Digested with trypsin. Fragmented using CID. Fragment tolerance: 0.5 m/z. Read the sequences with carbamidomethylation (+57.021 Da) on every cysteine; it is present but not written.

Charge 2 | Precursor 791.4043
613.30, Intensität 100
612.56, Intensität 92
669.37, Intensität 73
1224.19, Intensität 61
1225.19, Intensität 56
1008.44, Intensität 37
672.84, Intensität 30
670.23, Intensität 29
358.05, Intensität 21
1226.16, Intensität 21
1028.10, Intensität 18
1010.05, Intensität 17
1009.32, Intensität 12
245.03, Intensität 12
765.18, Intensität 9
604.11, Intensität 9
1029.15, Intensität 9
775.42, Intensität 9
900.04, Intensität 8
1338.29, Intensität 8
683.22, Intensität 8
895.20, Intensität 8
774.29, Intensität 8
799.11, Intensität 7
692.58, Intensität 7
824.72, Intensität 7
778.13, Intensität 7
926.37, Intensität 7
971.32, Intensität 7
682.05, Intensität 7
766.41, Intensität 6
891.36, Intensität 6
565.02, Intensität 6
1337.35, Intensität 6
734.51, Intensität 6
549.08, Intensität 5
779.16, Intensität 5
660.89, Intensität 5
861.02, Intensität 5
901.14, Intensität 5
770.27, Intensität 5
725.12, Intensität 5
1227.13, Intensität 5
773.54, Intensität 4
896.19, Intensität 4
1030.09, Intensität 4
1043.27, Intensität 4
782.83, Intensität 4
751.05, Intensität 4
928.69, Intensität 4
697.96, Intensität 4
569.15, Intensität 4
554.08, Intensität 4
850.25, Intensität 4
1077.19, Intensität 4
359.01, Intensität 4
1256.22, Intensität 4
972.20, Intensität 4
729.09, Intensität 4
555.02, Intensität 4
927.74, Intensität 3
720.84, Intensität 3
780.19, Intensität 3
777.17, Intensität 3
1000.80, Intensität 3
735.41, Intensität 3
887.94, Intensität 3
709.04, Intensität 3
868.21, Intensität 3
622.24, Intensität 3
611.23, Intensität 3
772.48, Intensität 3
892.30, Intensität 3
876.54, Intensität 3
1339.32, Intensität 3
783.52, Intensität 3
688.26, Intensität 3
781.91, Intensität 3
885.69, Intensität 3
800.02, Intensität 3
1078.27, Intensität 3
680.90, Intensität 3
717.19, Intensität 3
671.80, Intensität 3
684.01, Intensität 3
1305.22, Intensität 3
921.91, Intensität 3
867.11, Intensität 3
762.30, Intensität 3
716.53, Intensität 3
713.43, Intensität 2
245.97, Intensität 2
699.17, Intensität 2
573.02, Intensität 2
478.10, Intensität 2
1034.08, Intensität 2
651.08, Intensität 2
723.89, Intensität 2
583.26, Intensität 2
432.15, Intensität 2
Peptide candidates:
* MILPVGATSFSEAMK | 0.99
Modifications: none; Chemical formula: C70H116N16O21S2; Theoretical neutral mass: 1580.7942 Da; Precursor error: -0.1 ppm; Matched intensity: 46%; Bond coverage: 8 of 14; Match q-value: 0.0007; Order not fixed by the main ion series: M1-I2, P4-V5, S9-F10, E12-K15
Assigned peaks: 245.03 [b2], 358.05 [b3], 359.01 [b3 isotope], 478.10 [y4], 554.08 [b5], 565.02 [y5], 611.23 [b6], 612.56 [y12^2], 669.37 [y13^2], 682.05 [b7], 765.18 [b8-18], 799.11 [y7], 800.02 [y7 isotope], 900.04 [y8], 901.14 [y8 isotope], 971.32 [y9], 972.20 [y9 isotope], 1010.05 [y10-18], 1028.10 [y10], 1029.15 [y10 isotope], 1224.19 [y12], 1225.19 [y12 isotope], 1337.35 [y13]